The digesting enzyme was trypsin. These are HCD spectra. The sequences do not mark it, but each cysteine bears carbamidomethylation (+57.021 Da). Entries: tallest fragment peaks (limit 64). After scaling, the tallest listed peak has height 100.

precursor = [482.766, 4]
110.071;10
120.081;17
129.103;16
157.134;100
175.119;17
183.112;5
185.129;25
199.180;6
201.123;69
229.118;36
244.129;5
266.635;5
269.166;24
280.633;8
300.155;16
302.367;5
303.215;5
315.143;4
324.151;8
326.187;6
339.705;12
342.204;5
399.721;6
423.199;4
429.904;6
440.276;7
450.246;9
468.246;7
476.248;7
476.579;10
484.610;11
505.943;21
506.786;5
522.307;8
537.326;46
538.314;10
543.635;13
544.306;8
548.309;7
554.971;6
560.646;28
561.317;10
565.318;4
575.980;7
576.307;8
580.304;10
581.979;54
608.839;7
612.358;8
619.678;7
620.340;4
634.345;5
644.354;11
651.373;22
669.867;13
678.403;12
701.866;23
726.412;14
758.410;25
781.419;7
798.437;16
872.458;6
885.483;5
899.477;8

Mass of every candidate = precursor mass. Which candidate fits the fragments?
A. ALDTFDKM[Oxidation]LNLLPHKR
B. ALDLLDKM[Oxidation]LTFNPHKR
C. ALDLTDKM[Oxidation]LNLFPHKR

B

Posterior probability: 0.99
Identified fragments: 157.134 (a2), 201.123 (int. LD-CO), 581.979 (y14+++), 537.326 (y4), 229.118 (int. LD), 185.129 (b2), 758.410 (y12++), 269.166 (y4++), 701.866 (y11++), 651.373 (y5), 505.943 (y12+++), 175.119 (y1), 120.081 (immonium F), 300.155 (b3), 798.437 (y6), 726.412 (y12-CH4SO++), 669.867 (y11-CH4SO++), 543.635 (y13+++), 644.354 (y10++), 110.071 (immonium H), 580.304 (y9++), 450.246 (y7++), 899.477 (y7), 612.358 (y10-CH4SO++), 619.678 (y15+++), 548.309 (y9-CH4SO++), 440.276 (y3), 468.246 (y11+++), 476.248 (int. LTFN), 781.419 (y6-NH3), 326.187 (y5++), 872.458 (y14++), 399.721 (y6++), 429.904 (y10+++), 303.215 (y2), 506.786 (y8++), 634.345 (y5-NH3), 342.204 (int. LDL), 244.129 (int. DK)